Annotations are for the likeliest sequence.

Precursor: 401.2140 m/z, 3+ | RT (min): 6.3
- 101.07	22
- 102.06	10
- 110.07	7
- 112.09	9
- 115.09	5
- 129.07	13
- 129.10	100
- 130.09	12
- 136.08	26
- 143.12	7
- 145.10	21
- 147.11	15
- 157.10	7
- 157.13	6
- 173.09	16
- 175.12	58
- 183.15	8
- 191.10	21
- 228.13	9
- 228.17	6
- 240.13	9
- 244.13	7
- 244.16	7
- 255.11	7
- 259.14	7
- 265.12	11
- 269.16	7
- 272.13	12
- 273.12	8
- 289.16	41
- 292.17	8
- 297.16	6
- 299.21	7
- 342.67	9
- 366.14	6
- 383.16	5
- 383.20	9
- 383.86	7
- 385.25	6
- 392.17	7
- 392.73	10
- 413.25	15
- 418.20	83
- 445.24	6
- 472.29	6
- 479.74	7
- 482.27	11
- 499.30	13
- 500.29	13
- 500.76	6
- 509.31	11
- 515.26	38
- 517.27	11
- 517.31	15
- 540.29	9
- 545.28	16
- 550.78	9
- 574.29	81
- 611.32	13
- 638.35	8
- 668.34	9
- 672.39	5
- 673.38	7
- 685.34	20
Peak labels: {"175.12": "y1 +R", "289.16": "y2 +N", "418.20": "y3 +E", "517.27": "y4 +V", "259.14": "y4^2", "574.29": "y5 +G", "228.17": "b2 +KV", "299.21": "b3 +A", "413.25": "b5 +GG", "500.29": "b6 +S", "272.13": "y2-NH3", "342.67": "y6-H2O^2", "482.27": "b6-H2O", "668.34": "b8-NH3", "385.25": "a5", "472.29": "a6", "129.07": "internal AG", "129.10": "internal GV-CO", "157.10": "internal GV", "228.13": "internal VAG", "255.11": "internal GSQ-H2O", "273.12": "internal GSQ", "101.07": "Q immonium", "102.06": "E immonium", "112.09": "R-NH3 immonium"}
Peptide call: KVAGGSQGVENR (near certain)
Mods: none
Chemical formula: C48H84N18O18
Calculated mass: 1200.6211 Da
Mass error: -0.8 ppm
Bonds covered: 9 of 11
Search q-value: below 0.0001
Protein match: MBD domain-containing protein (AXG93_2253s1100, A0A176VS78)
Protein positions: 329-340
Protein's organism: Marchantia polymorpha
Neutral mass: 1200.620 Da
Residues whose order the peaks leave open: K1-V2

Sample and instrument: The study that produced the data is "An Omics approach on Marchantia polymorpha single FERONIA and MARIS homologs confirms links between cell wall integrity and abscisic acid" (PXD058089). The sample originates from Marchantia polymorpha. Sample conditions: run type: fraction series; material: thallus with rhizoids; pooled conditions: Tak-1, Tak-2, Mpfer-1, Mpmri-1; extract: strong cation exchange fractionation; fraction: SCX fraction 8. Digested with trypsin. Fragment spectra were generated by HCD and measured on Q Exactive Plus.